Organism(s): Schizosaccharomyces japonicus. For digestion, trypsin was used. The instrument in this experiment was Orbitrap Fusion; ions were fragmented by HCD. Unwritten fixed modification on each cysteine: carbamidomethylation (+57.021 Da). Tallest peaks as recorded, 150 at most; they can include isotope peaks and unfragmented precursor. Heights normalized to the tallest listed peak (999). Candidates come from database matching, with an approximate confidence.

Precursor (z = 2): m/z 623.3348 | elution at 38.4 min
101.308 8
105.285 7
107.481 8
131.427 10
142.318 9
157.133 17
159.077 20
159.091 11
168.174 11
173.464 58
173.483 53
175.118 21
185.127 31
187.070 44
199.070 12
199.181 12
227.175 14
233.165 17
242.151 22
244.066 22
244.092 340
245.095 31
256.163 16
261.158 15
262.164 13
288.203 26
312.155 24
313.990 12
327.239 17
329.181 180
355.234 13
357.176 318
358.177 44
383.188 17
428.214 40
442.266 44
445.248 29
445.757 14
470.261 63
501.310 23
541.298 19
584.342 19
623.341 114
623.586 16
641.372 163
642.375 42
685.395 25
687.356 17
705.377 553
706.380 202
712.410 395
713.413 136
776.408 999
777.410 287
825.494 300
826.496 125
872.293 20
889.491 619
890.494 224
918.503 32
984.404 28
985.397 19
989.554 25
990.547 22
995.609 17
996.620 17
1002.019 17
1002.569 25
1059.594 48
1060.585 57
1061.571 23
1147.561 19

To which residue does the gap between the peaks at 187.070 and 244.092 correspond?
Taking the difference yields 57.022, in agreement with glycine (G), residue mass 57.021.

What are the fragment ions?
mz,ion
175.12,y1
288.20,y2
501.31,y4
705.38,y6
776.41,y7
889.49,y8
445.25,y8 2+
1002.57,y9
1059.59,y10
187.07,b2
244.09,b3
357.18,b4
470.26,b5
541.30,b6
641.37,y6-CH4SO
712.41,y7-CH4SO
825.49,y8-CH4SO
159.08,a2
329.18,a4
442.27,a5
157.13,int. IA-CO
185.13,int. IA
199.18,int. LI-CO
227.18,int. LI
242.15,int. AGL
355.23,int. AGLI
245.10,b3 13C
358.18,b4 13C
642.38,y6-CH4SO 13C
706.38,y6 13C
713.41,y7-CH4SO 13C
777.41,y7 13C
826.50,y8-CH4SO 13C
890.49,y8 13C

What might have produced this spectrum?
1) DAGLIAGM(ox)NVLR	99%